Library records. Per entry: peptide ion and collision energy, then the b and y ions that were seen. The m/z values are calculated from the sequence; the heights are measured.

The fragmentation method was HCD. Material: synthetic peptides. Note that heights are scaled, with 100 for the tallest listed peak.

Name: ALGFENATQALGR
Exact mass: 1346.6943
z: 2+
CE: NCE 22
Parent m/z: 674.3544
185.1284   36% = b2, 232.1404   100% = y2, 242.1499   27% = b3, 345.2245   36% = y3,
389.2183   27% = b4, 416.2616   45% = y4, 518.2609   27% = b5, 544.3202   36% = y5,
553.7831   27% = y10 2+, 582.2938   82% = y11 2+, 632.3038   9% = b6, 638.8359   27% = y12 2+,
645.3679   91% = y6, 703.3409   18% = b7, 716.4050   45% = y7, 830.4479   91% = y8,
932.4472   18% = b9, 959.4905   91% = y9, 1003.4843   9% = b10, 1106.5588   9% = y10,
1116.5684   18% = b11, 1163.5803   64% = y11

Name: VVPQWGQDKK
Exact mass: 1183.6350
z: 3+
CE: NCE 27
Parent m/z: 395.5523
138.1075   2% = y2 2+, 147.1128   10% = y1, 199.1441   25% = b2, 275.2078   22% = y2,
381.2007   2% = y6 2+, 390.2347   3% = y3, 445.2299   4% = y7 2+, 493.7563   100% = y8 2+,
518.2933   1% = y4, 543.2905   2% = y9 2+, 575.3148   11% = y5, 761.3940   31% = y6,
889.4526   5% = y7

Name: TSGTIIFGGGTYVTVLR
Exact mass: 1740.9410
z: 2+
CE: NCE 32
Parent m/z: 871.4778
175.1190   8% = y1, 189.0870   6% = b2, 246.1084   5% = b3, 288.2030   3% = y2,
347.1561   15% = b4, 387.2714   2% = y3, 460.2402   10% = b5, 488.3191   5% = y4,
573.3243   3% = b6, 587.3875   3% = y5, 750.4509   4% = y6, 851.4985   3% = y7,
908.5200   7% = y8, 965.5414   19% = y9, 1022.5629   72% = y10, 1169.6313   100% = y11,
1282.7155   58% = y12, 1395.7994   8% = y13

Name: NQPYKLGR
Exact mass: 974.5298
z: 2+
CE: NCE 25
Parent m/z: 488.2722
175.1190   2% = y1, 232.1404   2% = y2, 243.1088   38% = b2, 340.1616   2% = b3,
345.2245   3% = y3, 367.2214   24% = y6 2+, 431.2507   3% = y7 2+, 473.3195   2% = y4,
636.3828   4% = y5, 733.4355   100% = y6

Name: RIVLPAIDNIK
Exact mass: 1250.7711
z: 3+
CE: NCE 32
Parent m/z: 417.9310
147.1128   9% = y1, 260.1969   7% = y2, 270.1924   13% = b2, 369.2609   83% = b3,
374.2398   13% = y3, 385.7240   21% = y7 2+, 482.3449   100% = b4, 489.2667   25% = y4,
602.3508   30% = y5, 650.4348   16% = b6, 673.3879   31% = y6, 770.4407   23% = y7

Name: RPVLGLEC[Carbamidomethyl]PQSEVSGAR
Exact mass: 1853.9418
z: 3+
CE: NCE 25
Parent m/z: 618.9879
175.1190   3% = y1, 246.1561   1% = y2, 254.1611   2% = b2, 303.1775   7% = y3,
318.7132   4% = b6 2+, 353.1799   2% = y7 2+, 353.2296   4% = b3, 383.2345   13% = b7 2+,
390.2096   23% = y4, 463.2498   20% = b8 2+, 465.7356   100% = y9 2+, 466.3136   6% = b4,
489.2780   22% = y5, 511.7762   2% = b9 2+, 523.3351   8% = b5, 545.7509   24% = y10 2+,
575.8055   16% = b10 2+, 618.3206   25% = y6, 636.4191   19% = b6, 683.8428   9% = b12 2+,
705.3526   56% = y7, 733.3770   5% = b13 2+, 765.4617   53% = b7, 776.8931   2% = b14 2+,
833.4112   9% = y8, 925.4924   68% = b8, 930.4639   48% = y9, 1090.4946   3% = y10,
1150.6038   3% = b10

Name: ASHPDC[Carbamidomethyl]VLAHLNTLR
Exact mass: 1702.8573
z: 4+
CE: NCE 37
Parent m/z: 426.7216
175.1190   28% = y1, 288.2030   7% = y2, 296.1353   45% = b3, 377.2219   72% = y6 2+,
389.2507   12% = y3, 412.7405   12% = y7 2+, 469.2825   7% = y8 2+, 503.2936   64% = y4,
508.2150   21% = b5, 616.3777   100% = y5, 668.2457   18% = b6, 753.4366   28% = y6,
767.3141   4% = b7, 824.4737   31% = y7, 937.5578   10% = y8, 1036.6262   6% = y9,
1311.6838   4% = y11

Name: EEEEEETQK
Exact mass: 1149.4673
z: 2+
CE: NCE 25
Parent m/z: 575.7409
147.1128   33% = y1, 259.0925   65% = b2, 275.1714   17% = y2, 376.2191   51% = y3,
388.1351   17% = b3, 446.6984   12% = y7 2+, 505.2617   66% = y4, 634.3043   100% = y5,
646.2202   4% = b5, 763.3469   66% = y6, 892.3894   76% = y7

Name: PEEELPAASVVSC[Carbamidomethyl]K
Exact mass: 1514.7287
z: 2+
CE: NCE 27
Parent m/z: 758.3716
227.1026   17% = b2, 307.1435   2% = y2, 356.1452   15% = b3, 394.1755   7% = y3,
459.7393   2% = y9 2+, 485.1878   26% = b4, 493.2439   5% = y4, 592.3123   2% = y5,
598.2719   33% = b5, 679.3444   5% = y6, 695.3246   2% = b6, 750.3815   4% = y7,
766.3618   2% = b7, 821.4186   3% = y8, 837.3989   2% = b8, 918.4713   100% = y9,
1031.5554   12% = y10, 1122.5677   1% = b11, 1160.5980   6% = y11, 1289.6406   11% = y12,
1418.6832   2% = y13